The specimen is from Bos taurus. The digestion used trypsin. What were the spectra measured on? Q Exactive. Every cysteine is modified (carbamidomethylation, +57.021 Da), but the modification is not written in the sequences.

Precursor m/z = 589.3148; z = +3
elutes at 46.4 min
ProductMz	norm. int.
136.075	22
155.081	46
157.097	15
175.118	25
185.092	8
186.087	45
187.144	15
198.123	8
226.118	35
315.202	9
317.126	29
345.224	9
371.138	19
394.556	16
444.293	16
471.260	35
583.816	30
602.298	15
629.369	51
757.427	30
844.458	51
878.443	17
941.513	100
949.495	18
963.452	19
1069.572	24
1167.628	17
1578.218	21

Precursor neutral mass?
Mass (neutral) 1764.923 Da, computed as (m/z − 1.00728) × 3.

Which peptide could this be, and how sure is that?
ANMALVPGAPSQGQVVAR [0.99]

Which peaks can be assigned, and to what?
175.118 (y1) | 345.224 (y3) | 444.293 (y4) | 629.369 (y6) | 757.427 (y7) | 844.458 (y8) | 941.513 (y9) | 471.260 (y9^2) | 1069.572 (y11) | 583.816 (y12^2) | 186.087 (b2) | 317.126 (b3) | 371.138 (b4-NH3) | 155.081 (int PG) | 157.097 (int PS-CO) | 185.092 (int PS) | 226.118 (int PGA)

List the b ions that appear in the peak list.
b2 and b3.